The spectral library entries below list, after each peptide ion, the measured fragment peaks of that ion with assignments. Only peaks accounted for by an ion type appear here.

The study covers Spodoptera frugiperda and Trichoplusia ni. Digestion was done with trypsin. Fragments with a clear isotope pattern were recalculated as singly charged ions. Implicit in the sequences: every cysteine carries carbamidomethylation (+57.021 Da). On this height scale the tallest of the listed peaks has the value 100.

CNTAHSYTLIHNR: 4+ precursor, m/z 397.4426
110.072 100 imm(H)
112.087 3 imm(R-NH3)
133.043 29 a_1
136.076 38 imm(Y)
158.093 3 y_1-NH3
175.119 26 y_1
181.109 3 internal AH-CO
187.144 8 internal TL-CO
207.088 3 internal HS-H2O
209.104 12 internal AH
213.614 33 y_3²⁺
215.139 3 internal TL
216.099 3 internal NT
223.108 19 internal SY-CO
225.099 6 internal HS
251.103 5 internal SY
251.150 5 internal IH
252.110 6 internal HN
272.136 11 y_2-NH3
275.080 5 b_2
289.162 29 y_2
334.139 5 internal SYT-H2O
352.150 4 internal SYT
358.117 4 b_3-H2O
376.129 3 b_3
409.195 10 y_3-NH3
426.221 83 y_3
522.279 3 y_4-NH3
539.305 53 y_4
652.389 19 y_5
753.437 23 y_6
916.502 8 y_7
917.351 3 b_8-H2O
1003.534 13 y_8
1122.583 12 y_9-H2O
1140.593 16 y_9
1193.618 3 y_10-H2O
1211.627 3 y_10
Match probability: 0.99

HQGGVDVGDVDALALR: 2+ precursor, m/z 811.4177
110.072 100 imm(H)
158.092 6 y_1-NH3
175.119 33 y_1
185.129 5 internal AL
243.110 8 internal QGG
248.114 11 b_2-H2O
249.098 38 b_2-NH3
266.125 58 b_2
305.135 7 b_3-H2O
359.241 4 y_3
380.168 5 b_4
462.207 32 b_5-NH3
479.235 5 b_5
543.362 48 y_5
658.394 6 y_6
757.457 30 y_7
872.486 5 y_8
929.507 37 y_9
1028.575 35 y_10
1143.601 21 y_11
1299.694 10 y_13
1356.712 69 y_14
1466.763 8 y_15-H2O
1467.747 10 y_15-NH3
1484.771 8 y_15
Match probability: 0.99

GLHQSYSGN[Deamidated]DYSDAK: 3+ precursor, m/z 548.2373
110.072 51 imm(H)
117.066 6 internal SG-CO
129.102 39 y_1-H2O
130.086 15 y_1-NH3
136.076 100 imm(Y)
143.118 8 a_2
145.061 7 internal SG
147.113 25 y_1
173.056 7 internal GN[Deamidated]
185.056 7 internal SD-H2O
200.139 7 y_2-H2O
201.124 8 y_2-NH3
203.066 9 internal SD
218.150 42 y_2
223.107 7 internal SY-CO
231.061 9 internal N[Deamidated]D
251.102 11 internal SY
251.150 6 internal LH
266.125 17 internal HQ
288.083 8 internal GN[Deamidated]D
290.161 11 b_3-H2O
308.171 18 b_3
333.178 13 y_3
348.119 5 internal DYS-H2O
366.129 10 internal DYS
420.209 25 y_4
436.230 9 b_4
505.252 6 b_5-H2O
523.264 12 b_5
565.265 4 y_5-H2O
583.271 33 y_5
668.313 5 b_6-H2O
698.298 20 y_6
813.325 11 y_7
870.345 14 y_8
957.377 7 y_9
Match probability: 0.99

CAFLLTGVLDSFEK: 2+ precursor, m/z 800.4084
120.081 29 imm(F)
129.102 9 y_1-H2O
130.086 4 y_1-NH3
133.043 10 a_1
147.113 8 y_1
187.144 2 internal LT-CO
197.129 3 internal LT-H2O
199.181 2 internal LL-CO
201.123 3 internal LD-CO
204.080 42 a_2
215.139 5 internal LT
219.113 3 internal AF
227.174 2 internal LL
229.119 3 internal LD
232.075 54 b_2
233.164 9 internal FL-CO
235.109 4 internal SF
258.145 11 y_2-H2O
261.160 7 internal FL
276.156 6 y_2
277.118 2 internal FE
316.152 2 internal LDS
332.197 5 internal AFL
351.148 5 a_3
361.133 3 b_3-H2O
371.231 4 internal LTGV
379.143 100 b_3
423.223 9 y_3
464.232 5 a_4
492.230 8 b_4
510.256 26 y_4
625.282 14 y_5
720.358 3 y_6-H2O
738.366 17 y_6
837.437 4 y_7
894.456 23 y_8
995.505 36 y_9
1108.590 25 y_10
1221.673 11 y_11
1368.750 5 y_12
Match probability: 0.99